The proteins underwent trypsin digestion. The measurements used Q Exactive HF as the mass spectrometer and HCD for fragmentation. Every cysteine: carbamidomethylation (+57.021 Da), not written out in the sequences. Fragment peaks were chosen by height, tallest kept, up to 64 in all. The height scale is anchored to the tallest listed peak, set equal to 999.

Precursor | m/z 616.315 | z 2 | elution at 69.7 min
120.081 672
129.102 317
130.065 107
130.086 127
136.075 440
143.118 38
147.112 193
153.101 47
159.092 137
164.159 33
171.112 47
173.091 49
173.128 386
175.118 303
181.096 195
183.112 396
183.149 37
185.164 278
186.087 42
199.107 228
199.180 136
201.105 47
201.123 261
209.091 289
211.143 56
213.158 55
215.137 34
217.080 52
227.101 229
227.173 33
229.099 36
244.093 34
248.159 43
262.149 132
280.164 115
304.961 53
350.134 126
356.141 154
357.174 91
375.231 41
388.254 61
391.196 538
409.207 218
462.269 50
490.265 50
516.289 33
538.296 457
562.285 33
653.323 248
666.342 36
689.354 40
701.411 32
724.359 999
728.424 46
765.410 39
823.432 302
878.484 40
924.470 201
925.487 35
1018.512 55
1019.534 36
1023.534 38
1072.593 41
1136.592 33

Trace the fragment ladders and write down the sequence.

From precursor m/z 616.315 and charge 2+, the neutral mass comes to 1230.615 Da.

In the y series, reading runs from the C-terminus and begins at water plus a proton (19.018):
y1 175.118: +156.100 = R
y2 262.149: +87.031 = S
y3 375.231: +113.082 = L/I
y4 538.296: +163.065 = Y
y5 653.323: +115.027 = D
y6 724.359: +71.036 = A
y7 823.432: +99.073 = V
y8 924.470: +101.038 = T
y9 1023.534: +99.064 = V
From the last y ion up to MH+: 208.09 = maybe A + H; order not shown

The b ions, taken from the N-terminus, build up from a proton (1.007):
b2 209.091: +208.084 = maybe A + H; order not shown
b4 409.207: +200.116 = maybe L/I + S, or T + V; order not shown

Result: [208.084 Da]VTVADYLSR, incomplete where a mass is shown. L stands for leucine or isoleucine, which have the same mass.

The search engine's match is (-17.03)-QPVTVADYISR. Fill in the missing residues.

Gap 208.084 -> (-17.03)-QP (208.085)
Calculated mass 1230.624 Da; observed 1230.615 Da.

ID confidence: high
Labelled peaks: imm Y (136.075) | internal VA-28 (143.118) | internal VA (171.112) | internal VT-28 (173.128) | y1 (175.118) | a2 (181.096) | internal VT-18 (183.112) | internal VT (201.123) | b2 (209.091) | y2 (262.149) | a3 (280.164) | internal ADY (350.134) | y3 (375.231) | b4-18 (391.196) | b4 (409.207) | b5-18 (490.265) | y4 (538.296) | b6-17 (562.285) | y5 (653.323) | y6 (724.359) | y7 (823.432) | y8 (924.470) | y9 (1023.534)